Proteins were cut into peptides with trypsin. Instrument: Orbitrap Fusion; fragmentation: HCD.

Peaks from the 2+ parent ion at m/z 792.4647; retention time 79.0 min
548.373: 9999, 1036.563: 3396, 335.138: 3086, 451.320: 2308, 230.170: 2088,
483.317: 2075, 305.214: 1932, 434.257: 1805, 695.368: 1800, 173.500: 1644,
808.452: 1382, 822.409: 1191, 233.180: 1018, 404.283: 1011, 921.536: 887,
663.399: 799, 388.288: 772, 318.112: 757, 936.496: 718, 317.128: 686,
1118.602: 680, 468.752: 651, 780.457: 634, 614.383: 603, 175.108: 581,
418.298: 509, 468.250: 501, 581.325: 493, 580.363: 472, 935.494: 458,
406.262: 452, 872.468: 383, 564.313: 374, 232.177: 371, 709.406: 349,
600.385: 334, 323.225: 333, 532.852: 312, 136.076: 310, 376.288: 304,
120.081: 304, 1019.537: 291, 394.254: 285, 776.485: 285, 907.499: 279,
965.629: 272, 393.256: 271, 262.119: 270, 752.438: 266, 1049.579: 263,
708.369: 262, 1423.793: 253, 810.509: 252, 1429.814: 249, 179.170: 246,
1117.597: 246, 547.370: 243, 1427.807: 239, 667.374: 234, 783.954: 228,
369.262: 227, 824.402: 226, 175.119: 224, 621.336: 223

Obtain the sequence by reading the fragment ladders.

Neutral mass 1582.915 Da (precursor m/z 792.4647, 2+).

y ladder, starting at 19.018 for water plus a proton, read from the C-terminus:
y1 451.320: +432.302 = K(+304.21)
y2 548.373: +97.053 = P
y3 663.399: +115.026 = D
y4 776.485: +113.086 = L/I
MH+ - last y ion: 807.44 = a gap of unknown composition

b ladder (N-terminus first), start = proton (1.007):
b1 434.257: +433.250 = E with the terminal +304.21
b2 581.325: +147.068 = F
b3 695.368: +114.043 = N
b4 808.452: +113.084 = L/I
b5 921.536: +113.084 = L/I
b6 1036.563: +115.027 = D
Gap between the last b ion and the whole peptide (MH+, less water): 529.35 = a gap consistent with K(+304.21) + P

For the matched peptide, (tmtpro)-EFNLLDPK(tmtpro), the calculated mass is 1582.922 Da. Note that the steps do not separate L from I.

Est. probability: 99%
Fragment annotation: 548.37 y2; 1036.56 b6; 451.32 y1; 305.21 intact tag; 434.26 b1; 695.37 b3; 808.45 b4; 921.54 b5; 663.40 y3; 780.46 a4; 581.33 b2; 406.26 a1; 120.08 F immonium; 1019.54 b6-NH3; 776.49 y4; 262.12 int FN; 667.37 a3; 783.95 parent-NH3++